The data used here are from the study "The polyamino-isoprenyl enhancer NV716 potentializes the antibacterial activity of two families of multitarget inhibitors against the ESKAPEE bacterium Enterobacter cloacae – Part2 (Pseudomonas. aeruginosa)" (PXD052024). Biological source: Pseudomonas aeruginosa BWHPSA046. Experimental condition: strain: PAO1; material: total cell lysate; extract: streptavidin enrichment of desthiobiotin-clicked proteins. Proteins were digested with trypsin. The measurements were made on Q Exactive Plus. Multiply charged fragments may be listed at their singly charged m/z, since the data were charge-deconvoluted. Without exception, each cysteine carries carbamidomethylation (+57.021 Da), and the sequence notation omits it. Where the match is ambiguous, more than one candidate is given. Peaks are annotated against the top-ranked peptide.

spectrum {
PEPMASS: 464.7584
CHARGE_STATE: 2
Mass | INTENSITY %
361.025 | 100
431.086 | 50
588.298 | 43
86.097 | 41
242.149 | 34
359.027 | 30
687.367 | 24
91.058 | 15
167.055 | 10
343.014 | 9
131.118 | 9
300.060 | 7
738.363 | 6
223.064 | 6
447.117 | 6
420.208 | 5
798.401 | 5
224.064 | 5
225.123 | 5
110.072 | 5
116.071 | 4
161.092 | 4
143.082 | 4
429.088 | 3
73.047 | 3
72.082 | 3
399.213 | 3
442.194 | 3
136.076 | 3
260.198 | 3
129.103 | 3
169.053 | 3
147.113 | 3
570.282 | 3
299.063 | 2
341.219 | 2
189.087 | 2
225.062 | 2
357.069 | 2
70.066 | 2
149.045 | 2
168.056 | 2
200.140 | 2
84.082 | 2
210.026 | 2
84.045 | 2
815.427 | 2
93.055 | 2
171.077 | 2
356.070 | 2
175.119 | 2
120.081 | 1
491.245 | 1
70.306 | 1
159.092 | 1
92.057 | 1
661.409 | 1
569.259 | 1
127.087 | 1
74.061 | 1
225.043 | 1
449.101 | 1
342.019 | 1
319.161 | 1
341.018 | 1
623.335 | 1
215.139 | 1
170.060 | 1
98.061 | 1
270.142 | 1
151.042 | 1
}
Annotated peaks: 70.066 is immonium P, 72.082 is immonium V, 74.061 is immonium T, 84.045 is immonium Q-NH3, 84.082 is immonium K-NH3, 86.097 is immonium L/I, 129.103 is y1-H2O, 147.113 is y1, 225.123 is b2-NH3, 242.149 is b2, 270.142 is internal PAT, 319.161 is y3, 341.219 is b3, 399.213 is y8-H2O^2, 420.208 is y4, 442.194 is internal PATGD, 491.245 is y5, 570.282 is y6-H2O, 588.298 is y6, 687.367 is y7, 798.401 is y8-NH3, 815.427 is y8
Potential peptides:
1) IQVPATGDK (0.99)
Monoisotopic mass: 927.5025 Da
Precursor mass error: -0.3 ppm
Explained intensity: 37%
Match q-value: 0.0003
Neutral mass: 927.502 Da